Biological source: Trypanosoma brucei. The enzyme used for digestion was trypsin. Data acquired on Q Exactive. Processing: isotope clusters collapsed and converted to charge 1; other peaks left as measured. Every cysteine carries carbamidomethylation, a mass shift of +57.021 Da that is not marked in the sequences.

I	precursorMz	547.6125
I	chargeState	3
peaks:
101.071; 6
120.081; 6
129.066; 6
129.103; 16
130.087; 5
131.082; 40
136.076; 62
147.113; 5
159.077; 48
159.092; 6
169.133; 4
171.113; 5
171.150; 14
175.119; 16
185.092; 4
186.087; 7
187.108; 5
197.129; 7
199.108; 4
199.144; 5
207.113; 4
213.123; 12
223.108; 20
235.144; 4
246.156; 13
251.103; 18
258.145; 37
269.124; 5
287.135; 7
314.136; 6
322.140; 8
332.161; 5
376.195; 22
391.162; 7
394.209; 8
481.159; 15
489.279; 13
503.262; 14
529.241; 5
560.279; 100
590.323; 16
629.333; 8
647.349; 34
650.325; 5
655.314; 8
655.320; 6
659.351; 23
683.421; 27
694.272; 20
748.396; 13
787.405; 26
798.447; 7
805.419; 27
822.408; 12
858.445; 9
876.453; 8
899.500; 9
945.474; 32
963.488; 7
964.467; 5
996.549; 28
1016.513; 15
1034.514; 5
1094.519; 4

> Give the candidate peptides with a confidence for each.
SAVVSYASAGTGTLSNR (confidence 0.99)

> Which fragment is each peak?
Y immonium = 136.076, b2 = 159.077, a2 = 131.082, b3 = 258.145, y6 = 647.349, y10-H2O = 945.474, y8 = 805.419, y8-H2O = 787.405, y3 = 376.195, int. SY-CO = 223.108, int. SY = 251.103, y1 = 175.119, y5 = 590.323, y11-H2O = 1016.513, int. VV-CO = 171.150, y4 = 489.279, y7 = 748.396, y9-H2O = 858.445, y6-H2O = 629.333, int. SYA = 322.140, y9 = 876.453, y8-H2O²⁺ = 394.209, y10 = 963.488, int. ASAG = 287.135, int. AG-CO = 101.071, int. AG = 129.066, int. AV = 171.113, int. VV = 199.144, int. VS = 187.108